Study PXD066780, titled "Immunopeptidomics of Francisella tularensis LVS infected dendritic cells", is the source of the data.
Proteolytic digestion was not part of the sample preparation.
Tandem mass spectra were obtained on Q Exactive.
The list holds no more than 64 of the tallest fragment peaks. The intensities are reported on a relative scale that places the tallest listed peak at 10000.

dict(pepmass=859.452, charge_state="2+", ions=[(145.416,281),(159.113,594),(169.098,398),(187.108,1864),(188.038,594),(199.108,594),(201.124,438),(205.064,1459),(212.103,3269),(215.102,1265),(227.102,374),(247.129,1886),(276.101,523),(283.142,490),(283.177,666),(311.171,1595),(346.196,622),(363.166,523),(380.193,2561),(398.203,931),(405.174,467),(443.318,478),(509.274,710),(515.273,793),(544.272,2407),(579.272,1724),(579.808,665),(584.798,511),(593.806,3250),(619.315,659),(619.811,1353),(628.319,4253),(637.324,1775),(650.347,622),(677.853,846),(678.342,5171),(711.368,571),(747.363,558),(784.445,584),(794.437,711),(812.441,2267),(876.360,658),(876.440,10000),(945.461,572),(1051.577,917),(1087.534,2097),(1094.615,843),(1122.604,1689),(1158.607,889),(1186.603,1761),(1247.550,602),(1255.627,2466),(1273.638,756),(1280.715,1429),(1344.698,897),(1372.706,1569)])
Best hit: GM[Oxidation]AFRVPTPNVSVVDL 99%
Mods: oxidation on M2; Explained intensity: 77%; Bonds covered: 10 of 15; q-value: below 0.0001; Measured neutral mass: 1716.889 Da; Stretches of unproven order: G1-M2, F4-R5, P7-T8, P9-N10, D15-L16
Peaks accounted for: internal VS-CO at 159.11; internal VS-H2O at 169.10; internal VS at 187.11; internal PT at 199.11; b2 at 205.06; b3-CH4SO at 212.10; internal VD at 215.10; y2 at 247.13; b3 at 276.10; internal PNV at 311.17; y3 at 346.20; internal PNVS at 398.20; internal PTPNV at 509.27; b5-CH4SO at 515.27; b10^2+ at 544.27; b5 at 579.27; b11-H2O^2+ at 584.80; b11^2+ at 593.81; b12-H2O^2+ at 628.32; b12^2+ at 637.32; a6 at 650.35; b13-H2O^2+ at 677.85; b6 at 678.34; b8-CH4SO at 812.44; b8 at 876.44; b10 at 1087.53; y11-NH3 at 1122.60; a11 at 1158.61; b11 at 1186.60; b12-H2O at 1255.63; b12 at 1273.64; b13 at 1372.71